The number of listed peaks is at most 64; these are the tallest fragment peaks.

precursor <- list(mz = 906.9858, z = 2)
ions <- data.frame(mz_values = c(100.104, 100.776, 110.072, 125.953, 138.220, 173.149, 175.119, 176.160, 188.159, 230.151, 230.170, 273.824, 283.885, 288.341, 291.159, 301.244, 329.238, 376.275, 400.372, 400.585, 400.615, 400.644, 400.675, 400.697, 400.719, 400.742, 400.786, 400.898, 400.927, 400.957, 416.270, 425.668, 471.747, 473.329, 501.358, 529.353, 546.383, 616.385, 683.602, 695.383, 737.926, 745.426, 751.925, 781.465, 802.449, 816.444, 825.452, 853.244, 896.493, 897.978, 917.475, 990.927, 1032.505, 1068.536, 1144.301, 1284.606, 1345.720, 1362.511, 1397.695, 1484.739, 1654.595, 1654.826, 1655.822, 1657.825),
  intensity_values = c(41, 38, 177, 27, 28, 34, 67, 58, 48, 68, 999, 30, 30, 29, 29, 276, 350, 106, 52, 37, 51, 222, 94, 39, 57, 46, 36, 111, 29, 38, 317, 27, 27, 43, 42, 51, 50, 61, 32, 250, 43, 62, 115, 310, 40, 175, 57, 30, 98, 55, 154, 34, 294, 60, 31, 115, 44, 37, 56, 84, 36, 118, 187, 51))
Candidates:
  (tmt)-VSISEGDDK(tmt)IEY, probability 0.99
Modifications: a TMT 6/10/11-plex tag on the N-terminus and a TMT 6/10/11-plex tag on K9; Formula: C74[13C]8H131N15[15N]2O28; Cleavages seen: 11 of 11; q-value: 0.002; Precursor neutral mass: 1811.957 Da; Order not fixed by the main ion series: none
Interpreted peaks: 230.170 cleaved tag; 301.244 a1; 329.238 b1; 416.270 b2; 501.358 a3; 529.353 b3; 616.385 b4; 695.383 b9++; 745.426 b5; 751.925 b10++; 781.465 y4; 802.449 b6; 816.444 b11++; 896.493 y5; 897.978 prec-H2O++; 917.475 b7; 1032.505 b8; 1068.536 y7; 1284.606 y9; 1397.695 y10; 1484.739 y11

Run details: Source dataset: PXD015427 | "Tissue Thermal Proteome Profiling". The sample was sourced from Rattus norvegicus. Proteolytic enzyme: trypsin. Acquired on Q Exactive with HCD.